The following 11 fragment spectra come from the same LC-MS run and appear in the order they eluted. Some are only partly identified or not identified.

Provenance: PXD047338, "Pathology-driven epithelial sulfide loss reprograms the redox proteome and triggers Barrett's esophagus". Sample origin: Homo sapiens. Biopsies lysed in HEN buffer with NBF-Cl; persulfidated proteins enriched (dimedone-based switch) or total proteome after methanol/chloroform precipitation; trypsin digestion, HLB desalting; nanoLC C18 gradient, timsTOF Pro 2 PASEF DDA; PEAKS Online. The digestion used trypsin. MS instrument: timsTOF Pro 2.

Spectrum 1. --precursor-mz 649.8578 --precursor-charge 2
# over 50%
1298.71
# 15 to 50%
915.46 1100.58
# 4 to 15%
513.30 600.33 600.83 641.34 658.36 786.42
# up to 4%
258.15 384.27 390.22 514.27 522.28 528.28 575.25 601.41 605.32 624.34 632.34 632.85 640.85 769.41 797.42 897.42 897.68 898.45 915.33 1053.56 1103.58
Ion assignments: b(4) 384.27 | b(5) 513.30 | y(9)^2+ 522.28 | y(11)^2+ 600.33 | b(6)-NH3 624.34 | precursor-H2O^2+ 640.85 | precursor-NH3^2+ 641.34 | y(6) 658.36 | y(7) 786.42 | y(8)-NH3 898.45 | y(8) 915.46 | b(10) 1053.56 | y(10) 1100.58 | precursor 1298.71
Candidate: VVGKEQGQNLAR (confidence 99%)
Modified residues: none
Molecular formula: C54H95N19O18
Theoretical neutral mass: 1297.7102 Da
Bond coverage: 7 of 11
Observed mass: 1297.701 Da
Order not fixed by the main ion series: G7-L10, A11-R12

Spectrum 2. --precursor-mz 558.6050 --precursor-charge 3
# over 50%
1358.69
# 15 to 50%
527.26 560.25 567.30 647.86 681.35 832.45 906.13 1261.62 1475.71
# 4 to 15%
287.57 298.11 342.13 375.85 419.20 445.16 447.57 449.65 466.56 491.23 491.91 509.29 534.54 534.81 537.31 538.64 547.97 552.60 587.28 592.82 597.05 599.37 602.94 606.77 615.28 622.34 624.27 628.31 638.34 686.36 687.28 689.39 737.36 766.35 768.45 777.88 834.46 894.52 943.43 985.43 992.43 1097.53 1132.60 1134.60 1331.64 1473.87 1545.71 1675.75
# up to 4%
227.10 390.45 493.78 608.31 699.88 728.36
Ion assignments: b(3)-H2O 298.11 | internal DPE 342.13 | y(13)^3+ 491.91 | y(9)^2+ 509.29 | precursor-H2O^3+ 552.60 | internal PVM[Oxidation]DK 587.28 | y(13)-H2O^2+ 728.36 | y(13)^2+ 737.36 | y(7)-CH4SO 768.45 | y(7) 832.45 | y(10) 1132.60 | y(11) 1261.62 | y(12) 1358.69
Candidate: EADPEDGKPVM[Oxidation]DKVK (confidence 90%)
Modified residues: oxidation on M11
Molecular formula: C70H116N18O27S
Theoretical neutral mass: 1672.7978 Da
Bond coverage: 6 of 14
Observed mass: 1672.793 Da
Order not fixed by the main ion series: E1-A2, G7-K8, P9-K15

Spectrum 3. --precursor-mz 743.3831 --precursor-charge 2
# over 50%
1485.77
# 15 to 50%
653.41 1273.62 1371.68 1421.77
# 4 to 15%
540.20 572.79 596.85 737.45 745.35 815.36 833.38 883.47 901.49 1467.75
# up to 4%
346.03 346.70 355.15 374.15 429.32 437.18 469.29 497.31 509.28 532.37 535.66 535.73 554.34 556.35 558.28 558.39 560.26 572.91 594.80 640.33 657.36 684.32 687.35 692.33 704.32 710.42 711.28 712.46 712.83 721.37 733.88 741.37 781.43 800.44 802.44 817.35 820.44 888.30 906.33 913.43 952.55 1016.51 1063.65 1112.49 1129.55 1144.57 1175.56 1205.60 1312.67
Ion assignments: y(5) 556.35 | y(10)^2+ 572.79 | y(6) 653.41 | y(7) 800.44 | b(7)-H2O 815.36 | b(7) 833.38 | y(8)-H2O 883.47 | y(8) 901.49 | y(9) 1016.51 | y(10) 1144.57 | y(11) 1273.62 | precursor 1485.77
Candidate: IVEQDTM[Oxidation]PPKGVR (confidence 99%)
Modified residues: oxidation on M7
Molecular formula: C63H108N18O21S
Theoretical neutral mass: 1484.7657 Da
Bond coverage: 7 of 12
Observed mass: 1484.752 Da
Order not fixed by the main ion series: I1-V2, P9-R13

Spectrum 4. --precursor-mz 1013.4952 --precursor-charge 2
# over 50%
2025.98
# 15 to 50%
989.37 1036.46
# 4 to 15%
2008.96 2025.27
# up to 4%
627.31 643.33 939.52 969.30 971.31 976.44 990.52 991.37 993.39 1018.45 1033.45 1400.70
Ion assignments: y(12) 1400.70 | precursor 2025.98
Candidate: FGQGVHHGLSEGWKETEK (confidence 60%) or another sequence or form (confidence 40%)
Observed mass: 2024.976 Da

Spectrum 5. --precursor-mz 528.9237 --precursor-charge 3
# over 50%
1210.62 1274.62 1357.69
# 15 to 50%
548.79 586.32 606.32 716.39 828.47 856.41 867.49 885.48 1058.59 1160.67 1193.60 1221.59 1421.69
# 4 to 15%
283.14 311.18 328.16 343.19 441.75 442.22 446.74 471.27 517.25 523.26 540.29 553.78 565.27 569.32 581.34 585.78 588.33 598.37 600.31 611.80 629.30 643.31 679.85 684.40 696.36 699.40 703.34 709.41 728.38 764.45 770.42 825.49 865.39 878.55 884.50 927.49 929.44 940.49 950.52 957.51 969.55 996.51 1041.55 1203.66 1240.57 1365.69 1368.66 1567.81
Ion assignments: a(2) 283.14 | precursor-NH3^3+ 523.26 | y(5)-NH3 581.34 | y(5) 598.37 | y(11)-NH3^2+ 629.30 | y(6)-NH3 709.41 | y(8)-NH3 867.49 | y(8) 884.50 | y(11)-CH4SO 1210.62 | y(11) 1274.62 | y(12)-CH4SO 1357.69 | y(12) 1421.69
Candidate: YFNEM[Oxidation]SAQGLRPR (confidence 90%)
Modified residues: oxidation on M5
Molecular formula: C68H105N21O21S
Theoretical neutral mass: 1583.7515 Da
Bond coverage: 4 of 12
Observed mass: 1583.749 Da
Order not fixed by the main ion series: N3-M5, S6-Q8, G9-R13

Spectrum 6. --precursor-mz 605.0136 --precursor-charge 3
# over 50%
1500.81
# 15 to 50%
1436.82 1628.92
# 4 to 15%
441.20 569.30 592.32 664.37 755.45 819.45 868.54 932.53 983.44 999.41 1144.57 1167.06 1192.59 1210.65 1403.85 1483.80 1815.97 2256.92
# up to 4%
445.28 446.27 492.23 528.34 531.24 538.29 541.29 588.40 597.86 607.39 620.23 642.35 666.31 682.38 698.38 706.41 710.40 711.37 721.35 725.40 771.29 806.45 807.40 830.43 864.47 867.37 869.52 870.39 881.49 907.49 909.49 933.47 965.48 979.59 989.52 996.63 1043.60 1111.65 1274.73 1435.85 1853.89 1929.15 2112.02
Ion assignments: internal PEVD 441.20 | y(4) 445.28 | y(5) 592.32 | y(7)-CH4SO 755.45 | y(14)-NH3^2+ 806.45 | y(7) 819.45 | b(8)-NH3 864.47 | y(8)-CH4SO 868.54 | b(8) 881.49 | y(8) 932.53 | y(9)-CH4SO 996.63 | y(9)-NH3 1043.60 | y(10)-CH4SO 1111.65 | y(11) 1274.73 | y(13)-CH4SO 1436.82 | y(13)-NH3 1483.80 | y(13) 1500.81 | y(14) 1628.92
Candidate: ALKPEVDKLNIM[Oxidation]AAKR (confidence 90%)
Modified residues: oxidation on M12
Molecular formula: C79H141N23O23S
Theoretical neutral mass: 1812.0291 Da
Bond coverage: 7 of 15
Observed mass: 1812.019 Da
Order not fixed by the main ion series: A1-L2, P4-E5, V6-K8, N10-I11, A13-R16

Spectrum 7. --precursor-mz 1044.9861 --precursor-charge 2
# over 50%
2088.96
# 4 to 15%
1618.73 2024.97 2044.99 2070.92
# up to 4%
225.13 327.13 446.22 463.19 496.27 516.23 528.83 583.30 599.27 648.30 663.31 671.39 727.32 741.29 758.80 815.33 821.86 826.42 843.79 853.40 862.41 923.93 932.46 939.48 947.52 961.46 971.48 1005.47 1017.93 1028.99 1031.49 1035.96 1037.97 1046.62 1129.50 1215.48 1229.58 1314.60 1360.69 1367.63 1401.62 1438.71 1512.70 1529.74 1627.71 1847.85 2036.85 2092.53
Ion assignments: b(2)-H2O 225.13 | b(5)-CH4SO 496.27 | b(8) 862.41 | y(17)^2+ 923.93 | b(9) 961.46 | b(10)-NH3 1031.49 | precursor-H2O^2+ 1035.96 | y(12) 1314.60 | y(14)-NH3 1512.70 | precursor 2088.96
Candidate: LEGM[Oxidation]LSQSVSSQYNM[Oxidation]AGVR (confidence 60%) or another sequence or form (confidence 40%)
Observed mass: 2087.958 Da

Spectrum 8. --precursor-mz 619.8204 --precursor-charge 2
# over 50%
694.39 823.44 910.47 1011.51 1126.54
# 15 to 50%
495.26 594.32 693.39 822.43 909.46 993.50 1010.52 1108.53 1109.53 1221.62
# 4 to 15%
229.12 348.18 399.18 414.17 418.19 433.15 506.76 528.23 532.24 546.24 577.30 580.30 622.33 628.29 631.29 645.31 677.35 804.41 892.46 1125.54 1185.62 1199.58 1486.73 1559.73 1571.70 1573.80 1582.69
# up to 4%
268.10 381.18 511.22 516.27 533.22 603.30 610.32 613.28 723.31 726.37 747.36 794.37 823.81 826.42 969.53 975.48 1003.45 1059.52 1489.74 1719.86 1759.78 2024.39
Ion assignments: b(2) 229.12 | y(3) 348.18 | b(4)-H2O 399.18 | internal DTSE 433.15 | y(4) 495.26 | b(5)-H2O 528.23 | b(5) 546.24 | y(5)-NH3 577.30 | y(5) 594.32 | b(6) 645.31 | y(6) 693.39 | b(7)-H2O 726.37 | y(7)-H2O 804.41 | y(7) 822.43 | y(8) 909.46 | y(9)-NH3 993.50 | y(9) 1010.52 | y(10)-NH3 1108.53 | y(10)-NH3 iso1 1109.53 | y(10) 1125.54
Candidate: LDTSEVVFNSK (confidence 99%)
Modified residues: none
Molecular formula: C54H87N13O20
Theoretical neutral mass: 1237.6190 Da
Bond coverage: 8 of 10
Observed mass: 1237.626 Da
Order not fixed by the main ion series: N9-K11

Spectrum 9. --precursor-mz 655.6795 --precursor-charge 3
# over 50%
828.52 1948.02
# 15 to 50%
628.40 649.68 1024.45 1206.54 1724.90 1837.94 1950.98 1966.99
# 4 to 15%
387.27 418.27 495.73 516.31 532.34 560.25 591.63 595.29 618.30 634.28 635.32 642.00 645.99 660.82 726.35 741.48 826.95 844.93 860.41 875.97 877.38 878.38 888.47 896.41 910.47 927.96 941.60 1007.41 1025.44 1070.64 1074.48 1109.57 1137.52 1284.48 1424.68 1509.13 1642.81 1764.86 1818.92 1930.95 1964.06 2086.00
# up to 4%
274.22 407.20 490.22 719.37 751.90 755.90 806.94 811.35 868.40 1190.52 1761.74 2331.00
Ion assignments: y(4) 418.27 | y(6) 628.40 | b(6)-NH3 634.28 | precursor-H2O^3+ 649.68 | b(12)-NH3^2+ 660.82 | y(7) 741.48 | y(8) 828.52 | b(8)-H2O 877.38 | b(8)-NH3 878.38 | y(17)-NH3^2+ 910.47 | y(9) 941.60 | b(9)-NH3 1007.41 | b(9) 1024.45 | y(10) 1070.64 | b(10) 1137.52 | b(11)-H2O 1206.54 | b(17) 1818.92
Candidate: QSYKGSPM[Oxidation]EISLPIALSK (confidence 90%)
Modified residues: oxidation on M8
Molecular formula: C87H145N21O28S
Theoretical neutral mass: 1964.0289 Da
Bond coverage: 7 of 17
Observed mass: 1964.017 Da
Order not fixed by the main ion series: Q1-M8, P13-I14, A15-S17

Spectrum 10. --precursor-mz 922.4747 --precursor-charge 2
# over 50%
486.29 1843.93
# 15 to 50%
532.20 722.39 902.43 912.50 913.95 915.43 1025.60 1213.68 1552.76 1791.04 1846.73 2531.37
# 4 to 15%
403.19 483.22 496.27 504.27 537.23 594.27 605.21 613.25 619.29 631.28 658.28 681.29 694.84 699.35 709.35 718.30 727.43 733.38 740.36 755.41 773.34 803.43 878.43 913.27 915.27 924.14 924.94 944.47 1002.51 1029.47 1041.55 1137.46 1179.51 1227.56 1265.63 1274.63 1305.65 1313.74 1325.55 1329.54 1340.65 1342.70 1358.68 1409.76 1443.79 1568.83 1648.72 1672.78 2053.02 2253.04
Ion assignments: y(4) 486.29 | b(4) 532.20 | b(5)-H2O 613.25 | b(5) 631.28 | b(6) 718.30 | y(6) 727.43 | y(8) 912.50 | precursor-NH3^2+ 913.95 | y(9) 1025.60 | b(9)-NH3 1029.47 | y(11) 1213.68 | b(11)-H2O 1227.56 | b(12)-H2O 1340.65 | b(12) 1358.68
Candidate: SWEEVSTLNAQIPELK (confidence 90%)
Modified residues: none
Molecular formula: C82H130N20O28
Theoretical neutral mass: 1842.9363 Da
Bond coverage: 7 of 15
Observed mass: 1842.935 Da
Order not fixed by the main ion series: S1-E4, N9-A10, Q11-I12, P13-K16

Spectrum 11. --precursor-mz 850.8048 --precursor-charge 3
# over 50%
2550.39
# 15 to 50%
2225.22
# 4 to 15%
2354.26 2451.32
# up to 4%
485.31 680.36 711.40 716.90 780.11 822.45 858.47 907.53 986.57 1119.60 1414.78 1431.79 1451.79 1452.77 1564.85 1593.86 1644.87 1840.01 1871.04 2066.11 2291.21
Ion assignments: y(5) 485.31 | b(7) 680.36 | y(7) 711.40 | y(15)^2+ 822.45 | y(8) 858.47 | b(9) 907.53 | y(9) 986.57 | b(11) 1119.60 | y(13)-NH3 1414.78 | y(13) 1431.79 | b(15) 1564.85 | b(17) 1840.01 | y(17) 1871.04 | b(19) 2066.11 | y(21) 2225.22 | b(22) 2291.21 | y(22) 2354.26 | y(23) 2451.32 | precursor 2550.39
Candidate: VPEPGSIKVPDQGFIKFPEPGAIK (confidence 90%)
Modified residues: none
Molecular formula: C120H188N28O33
Theoretical neutral mass: 2549.3894 Da
Bond coverage: 11 of 23
Observed mass: 2549.393 Da
Order not fixed by the main ion series: P4-I7, K8-V9, P10-D11, Q12-I15, P18-E19, P20-A22, I23-K24